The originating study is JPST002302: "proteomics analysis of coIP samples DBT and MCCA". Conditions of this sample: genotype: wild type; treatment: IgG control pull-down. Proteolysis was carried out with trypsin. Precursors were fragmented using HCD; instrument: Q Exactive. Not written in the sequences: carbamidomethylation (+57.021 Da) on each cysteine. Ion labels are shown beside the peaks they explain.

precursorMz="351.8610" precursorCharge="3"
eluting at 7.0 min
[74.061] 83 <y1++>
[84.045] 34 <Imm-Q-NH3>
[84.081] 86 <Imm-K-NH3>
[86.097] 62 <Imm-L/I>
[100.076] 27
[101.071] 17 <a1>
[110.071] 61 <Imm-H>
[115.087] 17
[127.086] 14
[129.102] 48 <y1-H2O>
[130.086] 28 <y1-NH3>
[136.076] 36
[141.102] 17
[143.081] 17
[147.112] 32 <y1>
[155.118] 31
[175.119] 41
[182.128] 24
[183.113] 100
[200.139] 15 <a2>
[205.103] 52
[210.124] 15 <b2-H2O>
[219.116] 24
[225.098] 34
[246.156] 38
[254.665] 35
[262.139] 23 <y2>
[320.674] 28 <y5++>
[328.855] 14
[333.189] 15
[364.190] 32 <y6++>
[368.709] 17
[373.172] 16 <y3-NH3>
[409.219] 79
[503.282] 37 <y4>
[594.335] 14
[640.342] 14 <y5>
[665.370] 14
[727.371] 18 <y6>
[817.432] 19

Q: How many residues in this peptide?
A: It contains 9 residues.

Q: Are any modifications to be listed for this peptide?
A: No modifications to list.

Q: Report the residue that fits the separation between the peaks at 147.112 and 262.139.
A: That is a gap of 115.027, so it matches aspartate (D) (residue mass 115.027).

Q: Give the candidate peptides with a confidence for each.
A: {"QVVSHLQDK": "99%"}

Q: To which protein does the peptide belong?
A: 17-beta-hydroxysteroid dehydrogenase type 6 (Hsd17b6, Q9R092), residues 22 to 30 (not unique: other genes encoding it, 7).

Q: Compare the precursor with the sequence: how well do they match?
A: Calculated m/z 351.8611 implies an error of -0.3 ppm.